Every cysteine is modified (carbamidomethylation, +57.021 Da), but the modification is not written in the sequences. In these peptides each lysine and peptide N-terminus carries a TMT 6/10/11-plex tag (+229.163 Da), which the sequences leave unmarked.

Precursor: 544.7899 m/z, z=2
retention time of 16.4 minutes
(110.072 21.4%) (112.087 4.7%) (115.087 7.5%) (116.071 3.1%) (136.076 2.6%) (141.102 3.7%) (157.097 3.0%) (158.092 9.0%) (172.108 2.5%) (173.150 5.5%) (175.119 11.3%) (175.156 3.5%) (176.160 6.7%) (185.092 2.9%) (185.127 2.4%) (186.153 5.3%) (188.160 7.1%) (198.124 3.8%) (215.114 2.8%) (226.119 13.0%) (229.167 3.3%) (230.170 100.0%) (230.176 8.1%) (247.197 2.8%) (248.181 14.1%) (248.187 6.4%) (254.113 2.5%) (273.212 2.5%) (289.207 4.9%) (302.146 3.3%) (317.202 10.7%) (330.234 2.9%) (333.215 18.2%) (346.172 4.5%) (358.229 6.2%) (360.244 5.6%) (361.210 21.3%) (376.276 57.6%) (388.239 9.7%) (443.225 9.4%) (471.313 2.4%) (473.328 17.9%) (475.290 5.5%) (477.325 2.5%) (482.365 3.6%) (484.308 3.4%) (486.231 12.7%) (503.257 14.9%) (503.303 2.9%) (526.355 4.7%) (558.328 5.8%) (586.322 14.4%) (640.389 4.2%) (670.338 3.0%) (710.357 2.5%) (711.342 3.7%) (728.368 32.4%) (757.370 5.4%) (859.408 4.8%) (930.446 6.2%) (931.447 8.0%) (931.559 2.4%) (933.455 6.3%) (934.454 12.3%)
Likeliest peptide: MPQPSSGR
Certainty: 90%
Modifications: only the fixed ones
Elemental formula: C42[13C]4H78N13[15N]O14S
Calculated mass: 1087.5647 Da
Mass error: +0.5 ppm
Intensity explained: 43%
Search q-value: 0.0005
Source protein: NADH dehydrogenase [ubiquinone] flavoprotein 3, mitochondrial (NDUFV3, P56181)
Protein positions: 96-103
Taxon: Homo sapiens
Annotated peaks: 112.087 immonium R-NH3, 158.092 y1-NH3, 175.119 y1, 215.114 y2-NH3, 230.170 intact tag, 302.146 y3-NH3, 333.215 a1, 361.210 b1, 486.231 y5-NH3, 503.257 y5, 558.328 a3, 586.322 b3, 710.357 y7-H2O, 711.342 y7-NH3, 728.368 y7

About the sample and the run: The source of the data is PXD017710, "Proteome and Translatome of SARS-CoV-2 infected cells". Origin (species): Homo sapiens. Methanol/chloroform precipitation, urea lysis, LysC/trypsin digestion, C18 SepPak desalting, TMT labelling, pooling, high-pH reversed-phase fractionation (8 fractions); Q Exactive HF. Proteins were proteolysed with trypsin. Run on Q Exactive HF, fragmented with HCD.